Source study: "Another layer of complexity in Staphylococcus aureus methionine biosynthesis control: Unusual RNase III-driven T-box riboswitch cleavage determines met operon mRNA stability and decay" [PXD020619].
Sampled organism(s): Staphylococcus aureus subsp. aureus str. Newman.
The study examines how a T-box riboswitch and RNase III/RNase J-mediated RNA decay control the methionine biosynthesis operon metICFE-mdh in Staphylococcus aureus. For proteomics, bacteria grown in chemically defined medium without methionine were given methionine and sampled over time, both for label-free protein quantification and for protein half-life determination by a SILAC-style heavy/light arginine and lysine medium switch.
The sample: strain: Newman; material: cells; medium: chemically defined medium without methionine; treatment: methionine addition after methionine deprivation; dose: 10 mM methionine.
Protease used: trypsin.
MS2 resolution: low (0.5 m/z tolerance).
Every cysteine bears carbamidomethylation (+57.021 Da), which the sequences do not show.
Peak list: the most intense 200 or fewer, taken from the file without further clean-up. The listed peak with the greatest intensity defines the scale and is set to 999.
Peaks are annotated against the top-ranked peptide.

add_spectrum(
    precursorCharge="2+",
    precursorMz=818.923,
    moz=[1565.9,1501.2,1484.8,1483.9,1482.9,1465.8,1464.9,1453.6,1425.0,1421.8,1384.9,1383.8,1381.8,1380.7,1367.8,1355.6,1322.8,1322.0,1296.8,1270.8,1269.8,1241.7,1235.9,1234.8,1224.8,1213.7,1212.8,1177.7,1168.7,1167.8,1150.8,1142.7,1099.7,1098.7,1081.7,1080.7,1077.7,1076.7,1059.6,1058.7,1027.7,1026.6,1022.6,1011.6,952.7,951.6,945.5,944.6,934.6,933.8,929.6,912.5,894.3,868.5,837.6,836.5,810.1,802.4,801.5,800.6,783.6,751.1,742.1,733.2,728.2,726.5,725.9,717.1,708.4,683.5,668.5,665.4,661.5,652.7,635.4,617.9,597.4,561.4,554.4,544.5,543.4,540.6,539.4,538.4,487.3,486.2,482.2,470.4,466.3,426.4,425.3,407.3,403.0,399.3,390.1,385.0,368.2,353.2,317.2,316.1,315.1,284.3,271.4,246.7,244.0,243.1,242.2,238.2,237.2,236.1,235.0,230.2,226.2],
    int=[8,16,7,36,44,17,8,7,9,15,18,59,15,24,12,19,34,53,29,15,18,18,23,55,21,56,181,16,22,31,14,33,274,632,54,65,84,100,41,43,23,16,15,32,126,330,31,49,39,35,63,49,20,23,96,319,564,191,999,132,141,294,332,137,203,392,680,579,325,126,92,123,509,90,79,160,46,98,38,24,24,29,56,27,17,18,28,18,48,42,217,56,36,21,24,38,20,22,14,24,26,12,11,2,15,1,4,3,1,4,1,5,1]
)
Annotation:
* 368.2 = y3
* 425.3 = y4
* 561.4 = y5
* 708.4 = y6
* 836.5 = y7
* 951.6 = y8
* 1098.7 = y9
* 1234.8 = y10
* 617.9 = y10^2
* 661.5 = y11^2
* 725.9 = y12^2
* 783.6 = y13^2
* 316.1 = b3
* 539.4 = b5
* 801.5 = b7
* 1076.7 = b9
* 1212.8 = b10
* 1383.8 = b12
* 1482.9 = b13
* 742.1 = b13^2
* 407.3 = y4-18
* 543.4 = y5-18
* 934.6 = y8-17
* 1080.7 = y9-18
* 652.7 = y11-18^2
* 717.1 = y12-18^2
* 668.5 = b6-18
* 912.5 = b8-17
* 683.5 = b12-18^2
* 810.1 = p-18^2
* 426.4 = y4+i
* 802.4 = b7+i
* 837.6 = y7+i
* 952.7 = y8+i
* 1077.7 = b9+i
* 1099.7 = y9+i
* 1213.7 = b10+i
* 1235.9 = y10+i
* 1384.9 = b12+i
* 1483.9 = b13+i
Best candidate: ADESK(+8)FDQFK(+8)GNVK(+8), probability 99%
Intensity explained: 74%
Bonds covered: 13 of 13
From protein: UPF0337 protein SAV1625 (SAV1625, Q99TM4)
Position in protein: 2-15
Measured neutral mass: 1635.831 Da